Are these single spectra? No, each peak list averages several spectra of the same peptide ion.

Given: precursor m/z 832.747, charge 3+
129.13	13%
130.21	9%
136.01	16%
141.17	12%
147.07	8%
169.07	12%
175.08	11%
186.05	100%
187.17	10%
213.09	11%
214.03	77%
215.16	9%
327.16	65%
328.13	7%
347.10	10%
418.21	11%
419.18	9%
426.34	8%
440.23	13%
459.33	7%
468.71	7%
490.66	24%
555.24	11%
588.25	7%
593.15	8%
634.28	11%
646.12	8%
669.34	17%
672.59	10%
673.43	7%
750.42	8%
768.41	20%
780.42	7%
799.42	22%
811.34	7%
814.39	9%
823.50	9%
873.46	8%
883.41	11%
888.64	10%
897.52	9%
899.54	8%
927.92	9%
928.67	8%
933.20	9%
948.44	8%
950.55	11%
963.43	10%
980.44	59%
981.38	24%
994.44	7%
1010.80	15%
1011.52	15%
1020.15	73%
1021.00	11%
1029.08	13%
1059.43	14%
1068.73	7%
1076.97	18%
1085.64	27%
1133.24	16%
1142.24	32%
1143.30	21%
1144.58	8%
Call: NVIIW[+15.9949]GNHSSTQYPDVNHATVK
Assignment confidence: 0.99
Modified residues: oxidation on W5; Molecular formula: C110H166N32O35; Monoisotopic mass: 2495.2193 Da; Matched intensity: 60%; Cleavages seen: 14 of 21; Residues whose order the peaks leave open: N1-V2, N7-H8, S9-Y13, T20-V21
Labelled peaks:
- a2, 186.05
- b2, 214.03
- y18-H2O^2+, 1020.15
- b3, 327.16
- y9, 980.44
- y20^2+, 1142.24
- y19^2+, 1085.64
- y9 isotope, 981.38
- y7, 768.41
- y6, 669.34
- imm. Y, 136.01
- y1-H2O, 129.13
- y18^2+, 1029.08
- b4, 440.23
- y5, 555.24
- y4, 418.21
- y8, 883.41
- b8, 950.55
- y9-NH3, 963.43
- y3, 347.10
- y17^2+, 927.92
- y16^2+, 899.54
- y1, 147.07

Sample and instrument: Sampled organism(s): Zea mays. The spectra were recorded with HCD fragmentation. Low-resolution MS/MS; allow 0.5 m/z on fragment masses.